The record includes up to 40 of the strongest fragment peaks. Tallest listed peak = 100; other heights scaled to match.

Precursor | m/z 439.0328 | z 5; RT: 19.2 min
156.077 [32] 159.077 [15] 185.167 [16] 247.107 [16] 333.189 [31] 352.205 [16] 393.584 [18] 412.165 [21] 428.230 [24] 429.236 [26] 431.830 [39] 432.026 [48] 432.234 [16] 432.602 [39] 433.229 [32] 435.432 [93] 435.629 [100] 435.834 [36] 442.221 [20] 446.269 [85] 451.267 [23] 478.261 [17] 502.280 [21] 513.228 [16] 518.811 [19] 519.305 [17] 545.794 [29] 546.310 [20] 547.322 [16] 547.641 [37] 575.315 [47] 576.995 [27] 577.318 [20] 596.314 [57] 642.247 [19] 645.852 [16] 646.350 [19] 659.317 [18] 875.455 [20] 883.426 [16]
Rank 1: EYHTEKLVTSKGDKELRTG
Confidence: high, 99%
Calculated mass: 2190.1281 Da
Precursor mass error: -0.2 ppm
Bonds covered: 9 of 18
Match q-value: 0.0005
Protein: Fibrinogen alpha chain (FGA, P02671)
Assignments: 333.19 y3 | 446.27 y4 | 575.32 y5 | 352.21 y6^2+ | 875.46 y8 | 502.28 y9^2+ | 545.79 y10^2+ | 596.31 y11^2+ | 645.85 y12^2+ | 159.08 y2-H2O | 412.17 b3-H2O | 642.25 b5-H2O | 883.43 b7-H2O | 442.22 b7-H2O^2+ | 435.43 parent-H2O^5+ | 435.63 parent-NH3^5+ | 646.35 y12^2+ 13C

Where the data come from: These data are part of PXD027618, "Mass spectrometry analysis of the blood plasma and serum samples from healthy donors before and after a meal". The sample analysed here came from Homo sapiens. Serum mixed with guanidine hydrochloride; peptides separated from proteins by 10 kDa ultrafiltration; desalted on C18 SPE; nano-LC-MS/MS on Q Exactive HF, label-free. Sample conditions: material: blood serum; clinical group: healthy; extract: endogenous peptides (below 10 kDa ultrafiltrate, C18 desalted). The analysis was done without digesting the sample with a protease. MS used: Q Exactive HF.